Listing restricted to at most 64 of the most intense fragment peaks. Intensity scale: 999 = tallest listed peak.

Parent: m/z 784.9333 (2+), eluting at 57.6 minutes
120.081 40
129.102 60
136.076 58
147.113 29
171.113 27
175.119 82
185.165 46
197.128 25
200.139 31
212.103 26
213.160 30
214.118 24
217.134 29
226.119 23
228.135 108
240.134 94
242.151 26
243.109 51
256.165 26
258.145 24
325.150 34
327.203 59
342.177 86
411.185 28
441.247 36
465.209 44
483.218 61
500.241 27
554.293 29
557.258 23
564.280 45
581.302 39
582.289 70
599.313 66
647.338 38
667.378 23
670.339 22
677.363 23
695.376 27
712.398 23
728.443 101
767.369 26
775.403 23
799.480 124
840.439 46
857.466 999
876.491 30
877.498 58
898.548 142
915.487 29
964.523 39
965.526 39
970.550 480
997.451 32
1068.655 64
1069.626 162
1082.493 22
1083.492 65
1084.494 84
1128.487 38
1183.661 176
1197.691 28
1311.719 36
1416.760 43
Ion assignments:
175.119,y1 +R
857.466,y7
970.550,y8 +I
1069.626,y9 +V
1183.661,y10 +N
1311.719,y11 +Q
258.145,b3 +GTV
500.241,b5 +QN
599.313,b6 +V
712.398,b7 +I
840.439,y7-NH3
240.134,b3-H2O
483.218,b5-NH3
581.302,b6-H2O
582.289,b6-NH3
695.376,b7-NH3
185.165,int(VI-CO)
200.139,int(VQ-CO)
213.160,int(VI)
214.118,int(NV)
228.135,int(VQ)
243.109,int(QN)
327.203,int(NVI)
342.177,int(VQN)
441.247,int(VQNV)
Likeliest peptide: GTVQNVIPLNNMLR - confident, 99%
Modifications: none | Calculated monoisotopic mass: 1567.8504 Da | Error: +1.0 ppm | Intensity explained: 63% | Bonds covered: 6 of 13 | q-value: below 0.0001 | Protein: Carboxyl-terminal processing protease (SAMN05192540_0650, A0A1H4JZH9) | Protein positions: 499-512 | Measured neutral mass: 1567.852 Da

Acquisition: Sample source (organism): Maribacter sp. MAR_2009_72. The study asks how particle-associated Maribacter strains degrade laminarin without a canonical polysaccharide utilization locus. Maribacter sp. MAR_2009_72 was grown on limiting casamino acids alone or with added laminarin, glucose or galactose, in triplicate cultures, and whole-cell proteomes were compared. Sample details: strain: MAR_2009_72 (DSM 29384); material: cells; medium: HaHa_100V with 0.3 g/L casamino acids; treatment: galactose; dose: 2 g/L; time: harvest at OD600 0.25. The protease here was trypsin. Instrument: Q Exactive HF; fragmentation: HCD.